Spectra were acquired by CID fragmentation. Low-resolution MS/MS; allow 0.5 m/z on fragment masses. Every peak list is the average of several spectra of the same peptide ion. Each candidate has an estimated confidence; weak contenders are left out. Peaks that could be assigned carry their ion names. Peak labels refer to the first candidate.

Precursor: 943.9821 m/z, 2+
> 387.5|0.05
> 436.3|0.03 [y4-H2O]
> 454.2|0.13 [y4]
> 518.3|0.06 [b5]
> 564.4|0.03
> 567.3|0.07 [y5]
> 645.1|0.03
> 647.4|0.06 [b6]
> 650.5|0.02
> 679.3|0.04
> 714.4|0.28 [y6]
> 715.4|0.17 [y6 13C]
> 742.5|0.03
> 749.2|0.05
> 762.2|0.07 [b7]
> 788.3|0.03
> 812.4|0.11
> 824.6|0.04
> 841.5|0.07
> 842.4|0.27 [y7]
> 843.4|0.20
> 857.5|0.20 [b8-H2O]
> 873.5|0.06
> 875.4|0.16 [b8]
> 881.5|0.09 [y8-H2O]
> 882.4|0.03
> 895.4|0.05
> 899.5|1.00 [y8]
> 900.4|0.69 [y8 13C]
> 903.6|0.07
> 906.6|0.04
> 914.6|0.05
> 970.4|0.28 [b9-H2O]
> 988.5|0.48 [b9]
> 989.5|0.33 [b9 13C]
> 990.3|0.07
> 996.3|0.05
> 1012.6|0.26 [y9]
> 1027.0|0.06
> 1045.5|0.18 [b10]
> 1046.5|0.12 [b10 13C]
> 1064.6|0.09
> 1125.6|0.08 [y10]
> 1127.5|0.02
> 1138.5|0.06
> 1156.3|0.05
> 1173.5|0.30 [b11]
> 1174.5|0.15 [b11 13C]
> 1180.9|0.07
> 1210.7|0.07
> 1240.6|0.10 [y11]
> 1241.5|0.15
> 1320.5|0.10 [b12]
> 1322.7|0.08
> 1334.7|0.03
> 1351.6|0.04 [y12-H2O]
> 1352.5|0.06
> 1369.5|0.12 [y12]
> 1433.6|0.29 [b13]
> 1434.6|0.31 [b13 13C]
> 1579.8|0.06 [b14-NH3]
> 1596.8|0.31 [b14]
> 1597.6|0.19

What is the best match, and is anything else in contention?
SAM(ox)VLEDLIGQFLYGSK
Estimated confidence: 99%
Other candidates: n/a